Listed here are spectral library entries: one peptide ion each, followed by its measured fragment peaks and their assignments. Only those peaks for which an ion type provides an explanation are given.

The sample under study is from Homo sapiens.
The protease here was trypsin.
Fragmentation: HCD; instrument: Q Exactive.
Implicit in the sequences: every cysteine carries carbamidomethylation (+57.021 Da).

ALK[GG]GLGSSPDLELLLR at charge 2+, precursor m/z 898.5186
143.118 256 internal-GL-CO
157.134 177 a2
171.113 383 internal-GL
175.119 263 y1
185.129 102 b2
258.145 74 internal-LGS
288.203 115 y2
300.167 209 internal-K[GG]G
356.231 86 internal-LK[GG]
401.288 113 y3
409.257 114 b3-H2O
413.252 559 internal-LK[GG]G
427.268 999 b3
470.274 117 internal-K[GG]GLG
484.289 120 b4
514.373 167 y4
597.374 211 b5
643.416 64 y5
654.396 62 b6
756.500 280 y6
806.460 118 y14++
968.580 412 y8
1055.612 241 y9
1142.645 221 y10
1199.667 676 y11
1312.752 157 y12
1369.773 567 y13
Match probability: 0.99

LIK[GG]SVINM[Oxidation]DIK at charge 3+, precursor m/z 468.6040
129.103 759 y1-H2O
130.087 403 y1-NH3
147.113 553 y1
199.181 999 a2
227.176 311 b2
260.197 382 y2
375.227 105 y3
377.113 235 internal-NM[Oxidation]D
411.237 100 internal-K[GG]SV-H2O
429.248 239 internal-K[GG]SV
490.199 98 internal-INM[Oxidation]D
542.331 85 internal-IK[GG]SV
572.306 330 y5-CH4SO
636.304 439 y5
655.416 103 b5
685.388 194 y6-CH4SO
749.389 130 y6
Match probability: 0.99

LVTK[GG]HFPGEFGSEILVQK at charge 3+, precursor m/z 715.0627
101.072 186 Imm-Q
102.056 120 Imm-E
110.072 647 Imm-H
120.081 609 Imm-F
129.103 375 y1-H2O
130.087 235 y1-NH3
147.113 300 y1
185.165 999 a2
213.160 364 b2
244.166 383 y4++
257.161 169 y2-H2O
258.146 290 y2-NH3
275.172 172 y2
284.125 161 internal-PGE
374.240 203 y3
487.326 191 y4
600.409 93 y5
628.323 166 internal-TK[GG]HF
840.474 123 b6
873.507 217 y8
1020.580 90 y9
1303.697 107 y12
Match probability: 0.90

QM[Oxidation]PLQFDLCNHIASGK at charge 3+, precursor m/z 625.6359
101.072 497 a1
110.072 875 Imm-H
120.081 999 Imm-F
129.103 657 y1-H2O
130.087 336 y1-NH3
133.044 189 Imm-C(cam)
147.113 459 y1
186.124 178 y2-H2O
204.135 294 y2
212.103 132 b2-CH4SO
258.091 254 b2-H2O
259.075 344 b2-NH3
272.161 313 internal-IAS
276.102 407 b2
291.167 483 y3
339.204 392 internal-PLQ
362.204 528 y4
475.290 199 y5
500.257 152 y9++
612.352 143 y6
686.328 143 y12-H2O++
686.825 282 y12-NH3++
726.395 163 y7
886.421 187 y8
Match probability: 0.99